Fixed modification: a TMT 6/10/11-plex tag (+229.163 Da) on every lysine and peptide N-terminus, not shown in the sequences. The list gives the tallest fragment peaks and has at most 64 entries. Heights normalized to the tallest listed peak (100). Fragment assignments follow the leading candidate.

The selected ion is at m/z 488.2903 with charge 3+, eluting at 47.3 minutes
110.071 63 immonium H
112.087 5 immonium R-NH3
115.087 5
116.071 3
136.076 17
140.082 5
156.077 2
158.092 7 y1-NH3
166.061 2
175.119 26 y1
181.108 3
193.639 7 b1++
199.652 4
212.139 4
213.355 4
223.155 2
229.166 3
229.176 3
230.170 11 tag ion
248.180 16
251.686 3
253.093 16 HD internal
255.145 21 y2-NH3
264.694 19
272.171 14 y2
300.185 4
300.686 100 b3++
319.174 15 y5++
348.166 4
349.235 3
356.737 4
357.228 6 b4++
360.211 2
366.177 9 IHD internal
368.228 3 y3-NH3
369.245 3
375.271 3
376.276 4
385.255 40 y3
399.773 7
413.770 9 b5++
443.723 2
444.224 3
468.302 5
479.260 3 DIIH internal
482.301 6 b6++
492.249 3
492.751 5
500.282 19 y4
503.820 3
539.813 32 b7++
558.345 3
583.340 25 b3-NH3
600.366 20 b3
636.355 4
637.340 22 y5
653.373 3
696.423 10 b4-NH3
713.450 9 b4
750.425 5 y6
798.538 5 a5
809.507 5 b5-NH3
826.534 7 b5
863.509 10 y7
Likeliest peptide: RVDIIHDLPR (almost certain, 99%)
Modifications: only the fixed ones
Formula: C62[13C]4H112N19[15N]O17
Intensity explained: 77%
Residues whose order the peaks leave open: V2-D3

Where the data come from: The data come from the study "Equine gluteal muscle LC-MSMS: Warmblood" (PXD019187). This sample is of Equus caballus origin. Sample conditions: strain: Warmblood; material: gluteus medius muscle; mixed groups: myofibrillar myopathy and control horses in one TMT10 set; extract: RIPA buffer protein extract, tryptic peptides. Enzymatic digestion was performed using trypsin. Spectra were acquired on Q Exactive HF.